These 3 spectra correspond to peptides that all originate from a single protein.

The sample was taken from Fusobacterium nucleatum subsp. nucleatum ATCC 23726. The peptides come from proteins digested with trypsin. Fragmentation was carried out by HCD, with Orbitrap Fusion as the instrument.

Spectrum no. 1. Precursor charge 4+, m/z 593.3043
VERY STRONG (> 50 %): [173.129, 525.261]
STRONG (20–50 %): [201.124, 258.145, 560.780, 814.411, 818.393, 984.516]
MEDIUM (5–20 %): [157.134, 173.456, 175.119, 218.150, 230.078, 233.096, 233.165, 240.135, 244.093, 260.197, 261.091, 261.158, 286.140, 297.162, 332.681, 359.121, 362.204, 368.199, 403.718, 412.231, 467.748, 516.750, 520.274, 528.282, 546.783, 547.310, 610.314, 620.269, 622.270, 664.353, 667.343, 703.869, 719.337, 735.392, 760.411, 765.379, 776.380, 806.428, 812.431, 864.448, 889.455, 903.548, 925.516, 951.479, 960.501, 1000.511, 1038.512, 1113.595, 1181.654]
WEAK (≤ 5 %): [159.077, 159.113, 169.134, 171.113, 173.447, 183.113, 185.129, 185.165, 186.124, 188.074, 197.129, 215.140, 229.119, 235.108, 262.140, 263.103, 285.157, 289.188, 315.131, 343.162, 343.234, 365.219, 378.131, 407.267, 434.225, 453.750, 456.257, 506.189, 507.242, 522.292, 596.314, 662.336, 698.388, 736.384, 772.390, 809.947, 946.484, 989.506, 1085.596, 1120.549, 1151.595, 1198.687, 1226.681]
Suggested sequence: LRADHAAAQDAVLSSVNEDFLK
Probability: 99%
Other contenders: n/a
Fragment annotation:
m/z 260.20: y2
m/z 286.14: int(DAV)
m/z 297.16: b5^2
m/z 315.13: int(AQD)
m/z 332.68: b6^2
m/z 343.16: int(VNE)
m/z 359.12: int(NED)
m/z 368.20: b7^2
m/z 403.72: b8^2
m/z 407.27: y3
m/z 456.26: b4
m/z 467.75: b9^2
m/z 506.19: int(NEDF)
m/z 516.75: b10-NH3^2
m/z 522.29: y4
m/z 525.26: b10^2
m/z 560.78: b11^2
m/z 610.31: b12^2
m/z 664.35: b6
m/z 735.39: b7
m/z 765.38: y6
m/z 806.43: b8
m/z 864.45: y7
m/z 889.46: y17^2
m/z 951.48: y8
m/z 1038.51: y9
m/z 1120.55: b11
m/z 1151.60: y10

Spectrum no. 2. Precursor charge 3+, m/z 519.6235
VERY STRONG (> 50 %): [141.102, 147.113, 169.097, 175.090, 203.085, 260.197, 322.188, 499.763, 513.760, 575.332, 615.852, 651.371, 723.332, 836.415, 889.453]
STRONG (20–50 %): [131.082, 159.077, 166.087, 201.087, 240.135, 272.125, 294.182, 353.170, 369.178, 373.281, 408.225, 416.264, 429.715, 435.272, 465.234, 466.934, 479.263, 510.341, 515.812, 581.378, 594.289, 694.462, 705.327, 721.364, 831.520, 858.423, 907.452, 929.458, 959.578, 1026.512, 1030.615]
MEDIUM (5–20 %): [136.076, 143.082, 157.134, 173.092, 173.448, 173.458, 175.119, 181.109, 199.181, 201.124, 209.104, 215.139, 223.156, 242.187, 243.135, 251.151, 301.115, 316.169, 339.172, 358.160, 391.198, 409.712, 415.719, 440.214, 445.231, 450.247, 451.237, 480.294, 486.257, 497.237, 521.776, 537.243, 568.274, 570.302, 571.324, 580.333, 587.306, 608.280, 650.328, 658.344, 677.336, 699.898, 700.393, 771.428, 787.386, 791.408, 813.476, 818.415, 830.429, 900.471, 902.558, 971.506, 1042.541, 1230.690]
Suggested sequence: GTPAAEAGAHIAHIIK
Probability: 99%
Other contenders: n/a
Fragment annotation:
m/z 131.08: a2
m/z 147.11: y1
m/z 159.08: b2
m/z 240.14: int(PAA)
m/z 242.19: y2-H2O
m/z 260.20: y2
m/z 272.13: int(AAE)
m/z 322.19: int(AHI)
m/z 369.18: int(PAAE)
m/z 373.28: y3
m/z 416.26: y7^2
m/z 435.27: int(IAHI)
m/z 440.21: int(PAAEA)
m/z 466.93: y14^3
m/z 480.29: y9^2
m/z 497.24: int(PAAEAG)
m/z 510.34: y4
m/z 515.81: y10^2
m/z 571.32: y11-H2O^2
m/z 580.33: y11^2
m/z 581.38: y5
m/z 615.85: y12^2
m/z 651.37: y13^2
m/z 694.46: y6
m/z 699.90: y14^2
m/z 700.39: y14^2 isotope
m/z 831.52: y7
m/z 902.56: y8
m/z 959.58: y9
m/z 1030.62: y10
m/z 1230.69: y12
Probable co-eluting peptide: MALEDANFK [z=2] - b2 203.09, y2 294.18, b3 316.17, y3 408.23, y4 479.26, y5 594.29, y6 723.33, y7 836.42, y8 907.45

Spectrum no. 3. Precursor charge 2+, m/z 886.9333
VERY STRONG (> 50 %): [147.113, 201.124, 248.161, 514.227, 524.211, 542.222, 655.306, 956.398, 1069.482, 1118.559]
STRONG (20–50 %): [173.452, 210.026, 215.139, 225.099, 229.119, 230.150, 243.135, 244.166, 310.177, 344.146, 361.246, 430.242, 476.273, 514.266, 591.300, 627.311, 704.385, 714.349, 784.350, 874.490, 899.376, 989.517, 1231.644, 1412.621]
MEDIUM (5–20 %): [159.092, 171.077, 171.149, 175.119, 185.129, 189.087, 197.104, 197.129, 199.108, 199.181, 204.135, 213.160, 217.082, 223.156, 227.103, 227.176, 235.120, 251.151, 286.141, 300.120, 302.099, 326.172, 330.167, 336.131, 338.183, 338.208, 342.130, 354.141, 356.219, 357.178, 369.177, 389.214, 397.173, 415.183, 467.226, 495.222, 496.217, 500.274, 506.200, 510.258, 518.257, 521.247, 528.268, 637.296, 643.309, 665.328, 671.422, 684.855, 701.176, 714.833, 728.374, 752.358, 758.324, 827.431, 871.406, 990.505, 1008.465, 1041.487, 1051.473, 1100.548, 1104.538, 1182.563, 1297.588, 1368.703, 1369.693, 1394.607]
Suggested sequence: TSESHIEDGIIDDITK
Probability: 99%
Other contenders: n/a
Fragment annotation:
m/z 147.11: y1
m/z 171.08: b2-H2O
m/z 189.09: b2
m/z 197.10: int(SH-CO)
m/z 197.13: int(IT-H2O)
m/z 199.18: int(II-CO)
m/z 201.12: int(ID-CO)
m/z 215.14: int(IT)
m/z 217.08: int(SE)
m/z 223.16: int(HI-CO)
m/z 225.10: int(SH)
m/z 227.18: int(II)
m/z 229.12: int(ID)
m/z 230.15: y2-H2O
m/z 243.14: int(IE)
m/z 248.16: y2
m/z 251.15: int(HI)
m/z 286.14: int(DGI)
m/z 300.12: b3-H2O
m/z 302.10: int(EDG)
m/z 330.17: int(DIT)
m/z 336.13: int(ESH-H2O)
m/z 338.18: int(SHI)
m/z 344.15: int(IDD)
m/z 354.14: int(ESH)
m/z 361.25: y3
m/z 415.18: int(IEDG)
m/z 467.23: int(ESHI)
m/z 476.27: y4
m/z 495.22: int(HIED)
m/z 514.23: a5
m/z 524.21: b5-H2O
m/z 542.22: b5
m/z 591.30: y5
m/z 627.31: a6
m/z 637.30: b6-H2O
m/z 655.31: b6
m/z 684.86: y12^2
m/z 704.39: y6
m/z 728.37: y13^2
m/z 784.35: b7
m/z 874.49: y8
m/z 899.38: b8
m/z 956.40: b9
m/z 989.52: y9
m/z 1041.49: a10
m/z 1051.47: b10-H2O
m/z 1069.48: b10
m/z 1100.55: y10-H2O
m/z 1118.56: y10
m/z 1182.56: b11
m/z 1231.64: y11
m/z 1297.59: b12
m/z 1368.70: y12
m/z 1394.61: b13-H2O
m/z 1412.62: b13

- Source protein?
  Ethanolamine ammonia-lyase small subunit (eutC, Q8RH35).

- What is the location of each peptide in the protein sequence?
  TSESHIEDGIIDDITK (35-50), LRADHAAAQDAVLSSVNEDFLK (96-117), GTPAAEAGAHIAHIIK (266-281).

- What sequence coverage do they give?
  Residues covered: 54; residues in the protein: 295; coverage: 18%.